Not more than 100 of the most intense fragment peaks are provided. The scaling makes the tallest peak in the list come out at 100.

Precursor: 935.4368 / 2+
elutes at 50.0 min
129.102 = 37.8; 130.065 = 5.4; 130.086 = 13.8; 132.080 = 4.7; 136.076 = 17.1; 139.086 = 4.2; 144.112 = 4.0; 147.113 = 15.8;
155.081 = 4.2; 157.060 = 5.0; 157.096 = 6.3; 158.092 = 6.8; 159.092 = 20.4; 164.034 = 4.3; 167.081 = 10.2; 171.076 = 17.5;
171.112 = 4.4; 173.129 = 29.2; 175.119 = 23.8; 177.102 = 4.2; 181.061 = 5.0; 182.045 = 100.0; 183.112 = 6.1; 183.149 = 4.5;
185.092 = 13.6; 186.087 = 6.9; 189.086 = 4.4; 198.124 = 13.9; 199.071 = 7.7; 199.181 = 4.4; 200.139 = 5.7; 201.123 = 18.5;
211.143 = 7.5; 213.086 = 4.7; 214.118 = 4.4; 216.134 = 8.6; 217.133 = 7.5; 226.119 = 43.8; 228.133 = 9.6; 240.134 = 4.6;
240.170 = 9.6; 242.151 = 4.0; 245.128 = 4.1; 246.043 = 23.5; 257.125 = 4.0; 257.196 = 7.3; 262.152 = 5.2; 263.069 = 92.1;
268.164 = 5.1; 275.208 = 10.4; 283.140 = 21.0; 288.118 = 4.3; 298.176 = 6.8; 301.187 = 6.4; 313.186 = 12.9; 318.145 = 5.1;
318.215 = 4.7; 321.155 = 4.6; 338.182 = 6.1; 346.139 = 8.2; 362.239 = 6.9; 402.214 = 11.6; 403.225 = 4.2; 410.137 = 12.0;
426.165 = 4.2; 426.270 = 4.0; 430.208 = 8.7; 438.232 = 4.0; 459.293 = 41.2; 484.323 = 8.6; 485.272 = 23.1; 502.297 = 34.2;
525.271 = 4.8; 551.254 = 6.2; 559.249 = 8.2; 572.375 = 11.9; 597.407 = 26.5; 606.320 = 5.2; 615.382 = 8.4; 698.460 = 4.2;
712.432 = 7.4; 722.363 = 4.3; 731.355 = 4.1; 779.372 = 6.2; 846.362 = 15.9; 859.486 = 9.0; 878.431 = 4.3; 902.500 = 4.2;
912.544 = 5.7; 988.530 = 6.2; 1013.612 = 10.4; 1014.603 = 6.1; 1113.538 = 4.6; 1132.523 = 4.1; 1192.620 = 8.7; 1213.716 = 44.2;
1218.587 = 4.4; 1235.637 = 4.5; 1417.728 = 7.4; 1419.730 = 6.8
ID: no reliable match
Precursor neutral mass: 1868.859 Da

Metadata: Proteins were cut into peptides with trypsin. Acquired with HCD fragmentation.